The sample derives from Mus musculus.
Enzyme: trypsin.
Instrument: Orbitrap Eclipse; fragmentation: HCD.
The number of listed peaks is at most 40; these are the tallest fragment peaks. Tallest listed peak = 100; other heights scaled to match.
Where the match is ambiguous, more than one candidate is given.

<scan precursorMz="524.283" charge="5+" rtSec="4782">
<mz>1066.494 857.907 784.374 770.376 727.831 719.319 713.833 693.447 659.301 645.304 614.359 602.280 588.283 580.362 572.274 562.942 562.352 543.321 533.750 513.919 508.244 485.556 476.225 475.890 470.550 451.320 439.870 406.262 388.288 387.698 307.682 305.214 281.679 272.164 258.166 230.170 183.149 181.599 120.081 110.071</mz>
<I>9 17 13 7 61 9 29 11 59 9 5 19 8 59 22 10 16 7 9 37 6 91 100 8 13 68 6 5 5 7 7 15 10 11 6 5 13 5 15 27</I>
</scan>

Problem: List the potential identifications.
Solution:
1) [+304.2071]-THAC[+57.0215]YEHNHIFPLLEK[+304.2071] (prob. 99%)

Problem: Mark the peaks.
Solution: 451.32 is y1, 580.36 is y2, 693.45 is y3, 406.26 is b1, 543.32 is b2, 272.16 is b2^2, 614.36 is b3, 307.68 is b3^2, 387.70 is b4^2, 1066.49 is b6, 533.75 is b6^2, 602.28 is b7^2, 659.30 is b8^2, 439.87 is b8^3, 727.83 is b9^2, 485.56 is b9^3, 784.37 is b10^2, 857.91 is b11^2, 572.27 is b11^3, 562.35 is y2-H2O, 281.68 is y2-H2O^2, 719.32 is b9-NH3^2, 110.07 is imm H, 120.08 is imm F, 305.21 is intact tag

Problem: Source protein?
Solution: Phenylalanine-4-hydroxylase (Pah, P16331), residues 200 to 215.

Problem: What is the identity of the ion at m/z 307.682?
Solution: The peak at m/z 307.682 is b3^2: the first 3 residues (THA), charge 2+.

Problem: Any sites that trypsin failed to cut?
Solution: No missed cleavages.